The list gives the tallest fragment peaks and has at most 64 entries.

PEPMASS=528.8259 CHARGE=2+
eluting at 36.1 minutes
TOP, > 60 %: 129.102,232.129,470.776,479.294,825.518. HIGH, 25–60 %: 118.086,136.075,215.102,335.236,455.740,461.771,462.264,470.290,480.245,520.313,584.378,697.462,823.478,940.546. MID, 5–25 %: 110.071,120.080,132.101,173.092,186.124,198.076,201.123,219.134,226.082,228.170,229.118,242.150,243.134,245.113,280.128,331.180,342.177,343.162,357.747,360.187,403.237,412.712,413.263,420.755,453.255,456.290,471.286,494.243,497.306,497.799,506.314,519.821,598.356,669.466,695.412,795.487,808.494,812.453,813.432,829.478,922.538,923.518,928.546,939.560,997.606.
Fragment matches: {"y1 +V": 118.086, "y2 +N": 232.129, "y3 +Q": 360.187, "y7": 829.478, "y8 +V": 928.546, "b2 +KV": 228.170, "b5 +KDI": 584.378, "b6 +L": 697.462, "b7 +Q": 825.518, "b7^2": 413.263, "b8 +N": 939.560, "b8^2": 470.290, "y2-NH3": 215.102, "y3-H2O": 342.177, "y3-NH3": 343.162, "y7-NH3": 812.453, "b7-NH3": 808.494, "b8-NH3": 922.538, "b8-NH3^2": 461.771, "a6": 669.466, "precursor-H2O^2": 519.821, "precursor-NH3^2": 520.313, "DI-CO internal": 201.123, "DI internal": 229.118, "LQ internal": 242.150}
Best hit: KVKDILQNV, confident, 99%
Modified residues: none
Theoretical neutral mass: 1055.6339 Da
Precursor error: +3.2 ppm
Matched intensity: 44%
Backbone bonds with an ion: 6 of 8
Organism: Homo sapiens
Order not fixed by the main ion series: K3-I5

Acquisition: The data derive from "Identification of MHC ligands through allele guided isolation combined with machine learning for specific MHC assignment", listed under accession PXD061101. Sample organism: Homo sapiens. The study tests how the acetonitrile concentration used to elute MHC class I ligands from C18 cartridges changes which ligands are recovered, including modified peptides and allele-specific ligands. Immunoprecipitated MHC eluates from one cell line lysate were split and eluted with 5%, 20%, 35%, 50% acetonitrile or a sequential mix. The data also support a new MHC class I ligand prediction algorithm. W6/32 immunoprecipitation of MHC class I from CHAPS lysates, TFA elution, split onto C18 Sep-Pak with 5/20/35/50% ACN or sequential elution, C18 desalting; nanoLC (EASY-nLC 1200, C18-AQ, 44 min) on Orbitrap Exploris 480 / Q Exactive, DDA. Experimental condition: strain: LP-1; material: cell line MHC class I immunopeptides; extract: sequential acetonitrile elution (mix). The analysis was done without digesting the sample with a protease. Peptide fragmentation: HCD.